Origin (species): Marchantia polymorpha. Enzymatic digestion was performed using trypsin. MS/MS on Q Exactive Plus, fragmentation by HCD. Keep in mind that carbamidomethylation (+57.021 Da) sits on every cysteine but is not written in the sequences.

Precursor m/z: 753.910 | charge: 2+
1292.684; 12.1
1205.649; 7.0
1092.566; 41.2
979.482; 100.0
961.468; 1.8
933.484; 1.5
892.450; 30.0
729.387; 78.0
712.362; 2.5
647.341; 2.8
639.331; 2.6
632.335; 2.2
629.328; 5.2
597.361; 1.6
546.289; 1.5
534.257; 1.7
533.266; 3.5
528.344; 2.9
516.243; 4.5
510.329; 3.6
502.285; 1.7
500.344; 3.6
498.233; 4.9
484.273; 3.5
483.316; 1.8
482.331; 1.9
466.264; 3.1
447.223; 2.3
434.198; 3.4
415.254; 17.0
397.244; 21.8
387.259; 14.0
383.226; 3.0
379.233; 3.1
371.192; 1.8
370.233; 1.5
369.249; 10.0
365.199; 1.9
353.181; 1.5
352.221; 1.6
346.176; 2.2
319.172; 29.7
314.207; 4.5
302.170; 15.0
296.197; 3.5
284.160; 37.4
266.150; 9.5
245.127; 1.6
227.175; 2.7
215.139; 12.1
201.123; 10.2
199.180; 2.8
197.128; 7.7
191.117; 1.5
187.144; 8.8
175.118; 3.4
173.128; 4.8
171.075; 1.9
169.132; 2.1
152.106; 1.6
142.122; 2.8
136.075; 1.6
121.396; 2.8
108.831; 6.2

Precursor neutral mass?
That works out to 1505.805 Da: (m/z − 1.00728) × 2.

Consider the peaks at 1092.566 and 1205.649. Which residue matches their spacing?
The separation is 113.083, consistent with leucine or isoleucine (L/I) at residue mass 113.084.

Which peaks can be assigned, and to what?
136.075: Imm-Y
173.128: internal SL-CO
175.118: y1
187.144: a2
197.128: b2-H2O
199.180: internal LI-CO
201.123: internal SL
215.139: b2
227.175: internal LI
284.160: b3-H2O
296.197: internal PVV
302.170: b3
314.207: internal SLI
319.172: y3
365.199: y7 2+
371.192: internal VVDG
387.259: a4
397.244: b4-H2O
415.254: b4
434.198: y4
447.223: internal SYPV
510.329: b5-H2O
516.243: y5-NH3
533.266: y5
597.361: b6-H2O
632.335: y6
712.362: y7-NH3
729.387: y7
892.450: y8
961.468: y9-H2O
979.482: y9
1092.566: y10
1205.649: y11
1292.684: y12

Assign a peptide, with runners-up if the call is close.
* LTSLISYPVVDGSR (0.99)

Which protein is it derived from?
Peptidase A1 domain-containing protein (AXG93_1962s1490, A0A176WG21), residues 364 to 377 (not unique: other genes encoding it, 1).

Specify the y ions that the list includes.
y1, y3, y4, y5, y6, y7, y8, y9, y10, y11 and y12.